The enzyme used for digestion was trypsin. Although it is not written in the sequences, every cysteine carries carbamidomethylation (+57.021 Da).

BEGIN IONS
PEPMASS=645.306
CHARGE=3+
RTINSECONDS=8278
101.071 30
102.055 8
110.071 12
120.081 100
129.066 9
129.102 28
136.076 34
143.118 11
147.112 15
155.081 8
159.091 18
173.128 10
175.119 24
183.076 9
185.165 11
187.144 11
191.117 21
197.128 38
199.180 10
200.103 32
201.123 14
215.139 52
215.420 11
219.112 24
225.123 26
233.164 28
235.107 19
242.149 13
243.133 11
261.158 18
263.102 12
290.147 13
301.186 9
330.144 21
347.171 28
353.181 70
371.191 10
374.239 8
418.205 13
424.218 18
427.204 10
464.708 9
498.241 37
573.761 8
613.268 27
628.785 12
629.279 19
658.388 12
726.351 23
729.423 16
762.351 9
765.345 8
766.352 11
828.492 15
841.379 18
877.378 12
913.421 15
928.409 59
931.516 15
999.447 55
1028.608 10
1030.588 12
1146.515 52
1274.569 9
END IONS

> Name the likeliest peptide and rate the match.
ELQAFAQFASDLDAHS[+27.9949]R
Posterior probability: 90%
Next best: none in contention

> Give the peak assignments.
imm F 120.081
b3-H2O+ 353.181
y8+ 928.409
y9+ 999.447
a2+ 215.139
y10+ 1146.515
y4+ 498.241
internal QA 200.103
imm Q 101.071
internal QAF 347.171
y5+ 613.268
b2-H2O+ 225.123
y1+ 175.119
internal AF 219.112
y6+ 726.351
internal AF-CO 191.117
y11-NH3++ 629.279
b4-H2O+ 424.218
y7+ 841.379
internal QAFA 418.205
y2+ 290.147
internal LQ 242.149
imm H 110.071
y11-H2O++ 628.785
b2+ 243.133
b3+ 371.191
y3+ 427.204
y8++ 464.708
y11+ 1274.569
a1+ 102.055
y10++ 573.761

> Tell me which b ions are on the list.
b2 and b3.

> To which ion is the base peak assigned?
It is imm F at m/z 120.081: the immonium ion of phenylalanine.

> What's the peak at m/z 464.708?
It is y8++ at m/z 464.708: the last 8 residues (SDLDAHSR), charge 2+.